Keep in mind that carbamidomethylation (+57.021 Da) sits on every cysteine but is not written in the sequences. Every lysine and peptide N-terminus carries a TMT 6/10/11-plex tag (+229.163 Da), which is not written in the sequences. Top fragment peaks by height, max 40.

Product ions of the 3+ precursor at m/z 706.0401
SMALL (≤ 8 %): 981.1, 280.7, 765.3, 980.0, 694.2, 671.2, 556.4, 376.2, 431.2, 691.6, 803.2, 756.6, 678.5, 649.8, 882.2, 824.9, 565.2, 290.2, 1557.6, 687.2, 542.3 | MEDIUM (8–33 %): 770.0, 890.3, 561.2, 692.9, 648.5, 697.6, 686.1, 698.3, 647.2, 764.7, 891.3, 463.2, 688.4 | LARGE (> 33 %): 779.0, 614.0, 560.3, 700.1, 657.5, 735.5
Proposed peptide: RAETFGGYDSVGSPSK
Probability: 99%
Not ruled out: nothing close
Modifications: only the fixed ones; Matched intensity: 81%; Bonds covered: 7 of 15; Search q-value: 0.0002; From protein: Rho guanine nucleotide exchange factor 18 (Arhgef18, Q6P9R4); Order not fixed by the main ion series: R1-Y8, V11-G12
Assignments: 376.2 is y1, 463.2 is y2, 560.3 is y3, 280.7 is y3 2+, 647.2 is y4, 803.2 is y6, 890.3 is y7, 556.4 is b8 2+, 614.0 is b9 2+, 657.5 is b10 2+, 735.5 is b12 2+, 779.0 is b13 2+, 542.3 is y3-H2O, 686.1 is y5-H2O, 648.5 is b10-H2O 2+, 697.6 is b11-H2O 2+, 770.0 is b13-H2O 2+, 700.1 is p-H2O 3+, 561.2 is y3 isotope

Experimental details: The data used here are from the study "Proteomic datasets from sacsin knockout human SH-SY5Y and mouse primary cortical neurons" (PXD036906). Species: Mus musculus. The digestion used trypsin. Fragmentation mode: CID. Fragments were measured at unit resolution, so match them within 0.5 m/z.